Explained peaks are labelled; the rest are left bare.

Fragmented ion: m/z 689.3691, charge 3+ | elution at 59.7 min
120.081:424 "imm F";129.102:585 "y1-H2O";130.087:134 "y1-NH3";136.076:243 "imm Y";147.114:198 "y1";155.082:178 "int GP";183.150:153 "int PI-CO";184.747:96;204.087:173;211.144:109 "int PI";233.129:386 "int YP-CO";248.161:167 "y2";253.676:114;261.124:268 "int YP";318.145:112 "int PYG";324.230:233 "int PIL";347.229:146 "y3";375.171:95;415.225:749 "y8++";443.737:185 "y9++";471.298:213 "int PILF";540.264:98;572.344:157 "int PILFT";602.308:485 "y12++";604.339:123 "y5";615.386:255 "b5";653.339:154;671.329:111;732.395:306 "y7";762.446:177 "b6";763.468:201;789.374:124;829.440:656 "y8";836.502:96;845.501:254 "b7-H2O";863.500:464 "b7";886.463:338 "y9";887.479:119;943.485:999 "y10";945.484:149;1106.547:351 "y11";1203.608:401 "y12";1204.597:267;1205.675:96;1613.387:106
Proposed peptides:
  KYPILFTPYGGPGAQEVTK | 99%
Calculated monoisotopic mass: 2065.0884 Da
Precursor error: -1.4 ppm
Explained intensity: 83%
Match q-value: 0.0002
From protein: Dipeptidyl peptidase 4 (dpp4, Q2UH35)
Neutral mass: 2065.085 Da

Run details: The study covers Lathyrus oleraceus and Aspergillus oryzae RIB40. The sample: material: aqueous extract of colonized pea; time: 7 days; medium: whole yellow pea (solid-state fermentation). Proteolysis was carried out with trypsin. Spectra from Orbitrap Exploris 480.